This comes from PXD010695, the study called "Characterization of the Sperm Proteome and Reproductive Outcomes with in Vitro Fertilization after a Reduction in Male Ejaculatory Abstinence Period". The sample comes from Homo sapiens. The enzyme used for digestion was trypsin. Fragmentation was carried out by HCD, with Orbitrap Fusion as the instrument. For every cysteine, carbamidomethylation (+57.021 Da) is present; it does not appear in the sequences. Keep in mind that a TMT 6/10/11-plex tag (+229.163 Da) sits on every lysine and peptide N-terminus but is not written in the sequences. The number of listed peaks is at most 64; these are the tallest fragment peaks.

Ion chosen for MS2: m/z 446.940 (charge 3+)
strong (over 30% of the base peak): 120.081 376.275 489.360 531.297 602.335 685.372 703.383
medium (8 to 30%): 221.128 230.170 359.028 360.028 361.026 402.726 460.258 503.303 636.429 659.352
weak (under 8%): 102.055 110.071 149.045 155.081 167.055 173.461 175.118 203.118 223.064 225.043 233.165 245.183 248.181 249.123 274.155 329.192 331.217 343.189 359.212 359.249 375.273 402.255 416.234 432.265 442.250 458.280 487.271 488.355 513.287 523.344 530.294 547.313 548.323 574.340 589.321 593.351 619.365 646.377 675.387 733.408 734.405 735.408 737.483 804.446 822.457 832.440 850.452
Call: ETAATFLK (99%)
Chemical formula: C56[13C]8H105N11[15N]2O17
Calculated monoisotopic mass: 1337.7960 Da
Backbone bonds with an ion: 7 of 7
Protein match: Nuclear protein localization protein 4 homolog (NPLOC4, Q8TAT6)
Protein positions: 24-31
Species: Homo sapiens
Precursor neutral mass: 1337.798 Da
Annotation: 102.06 = immonium E, 120.08 = immonium F, 221.13 = internal-TF-CO, 230.17 = cleaved tag, 245.18 = y2++, 249.12 = internal-TF, 331.22 = a1+, 359.21 = b1+, 359.25 = y1-NH3+, 376.28 = y1+, 432.27 = a2+, 442.25 = b2-H2O+, 460.26 = b2+, 489.36 = y2+, 503.30 = a3+, 513.29 = b3-H2O+, 531.30 = b3+, 574.34 = a4+, 602.34 = b4+, 636.43 = y3+, 675.39 = a5+, 685.37 = b5-H2O+, 703.38 = b5+, 737.48 = y4+, 822.46 = a6+, 832.44 = b6-H2O+, 850.45 = b6+